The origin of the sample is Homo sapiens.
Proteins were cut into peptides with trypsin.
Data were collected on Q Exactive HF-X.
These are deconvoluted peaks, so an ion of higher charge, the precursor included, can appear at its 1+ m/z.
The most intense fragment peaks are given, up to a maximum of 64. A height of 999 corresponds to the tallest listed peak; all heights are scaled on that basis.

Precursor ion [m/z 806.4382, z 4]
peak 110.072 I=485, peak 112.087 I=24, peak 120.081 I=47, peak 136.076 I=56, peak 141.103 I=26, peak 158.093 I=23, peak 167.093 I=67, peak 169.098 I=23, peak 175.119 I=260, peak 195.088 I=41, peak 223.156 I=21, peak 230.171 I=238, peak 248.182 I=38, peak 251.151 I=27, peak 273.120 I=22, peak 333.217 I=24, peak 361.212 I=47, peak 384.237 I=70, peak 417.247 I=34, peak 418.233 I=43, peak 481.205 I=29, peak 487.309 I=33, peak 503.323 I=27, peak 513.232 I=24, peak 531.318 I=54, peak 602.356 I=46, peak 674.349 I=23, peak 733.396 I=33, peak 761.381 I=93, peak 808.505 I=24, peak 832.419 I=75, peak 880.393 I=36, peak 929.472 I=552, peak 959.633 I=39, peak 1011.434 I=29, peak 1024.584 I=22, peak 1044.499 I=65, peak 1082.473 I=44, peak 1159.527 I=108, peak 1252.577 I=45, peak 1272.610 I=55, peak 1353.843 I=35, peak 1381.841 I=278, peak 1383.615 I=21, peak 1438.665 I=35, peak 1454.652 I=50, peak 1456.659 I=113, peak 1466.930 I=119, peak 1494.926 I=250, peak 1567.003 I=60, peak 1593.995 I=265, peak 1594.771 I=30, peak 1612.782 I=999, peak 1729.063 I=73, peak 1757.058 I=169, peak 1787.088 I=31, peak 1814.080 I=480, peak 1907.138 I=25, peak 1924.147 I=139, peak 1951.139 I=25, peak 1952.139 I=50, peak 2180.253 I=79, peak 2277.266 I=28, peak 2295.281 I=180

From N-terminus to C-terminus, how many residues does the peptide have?
The peptide has 26 residues.

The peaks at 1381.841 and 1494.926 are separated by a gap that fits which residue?
Taking the difference yields 113.085, in agreement with leucine or isoleucine (L/I), residue mass 113.084.

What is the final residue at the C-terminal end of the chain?
That is arginine (R).

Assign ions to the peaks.
- y1, 175.119
- y3, 417.247
- y5, 674.349
- y6, 761.381
- y7, 832.419
- y8, 929.472
- y9, 1044.499
- y10, 1159.527
- y11, 1272.610
- b3, 384.237
- b7, 808.505
- b9, 1024.584
- b10, 1381.841
- b11, 1494.926
- b12, 1593.995
- b13, 1757.058
- b14, 1814.080
- b15, 1951.139
- y1-NH3, 158.093
- b18-NH3, 2277.266
- a10, 1353.843
- a11, 1466.930
- a13, 1729.063
- int(PA-CO), 141.103
- int(GH-CO), 167.093
- int(PA), 169.098
- int(GH), 195.088
- int(HL-CO), 223.156
- int(HL), 251.151
- int(HLDD), 481.205
- int(EK[TMT6plex]), 487.309
- int(PASQE), 513.232
- immonium H, 110.072
- immonium R-NH3, 112.087
- immonium Y, 136.076
- cleaved tag, 230.171
- b15 M+1, 1952.139

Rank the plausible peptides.
LNRPLTLSEK[TMT6plex]IVYGHLDDPASQEIER
Chance of being right: 99%

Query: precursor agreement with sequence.
The calculated m/z is 806.4385, so the error is -0.3 ppm.

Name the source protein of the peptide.
Aconitate hydratase, mitochondrial (ACO2, Q99798), residues 59 to 84.

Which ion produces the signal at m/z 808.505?
That's b7 at m/z 808.505, in other words the first 7 residues (LNRPLTL), charge 1+.

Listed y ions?
y1, y3, y5, y6, y7, y8, y9, y10 and y11.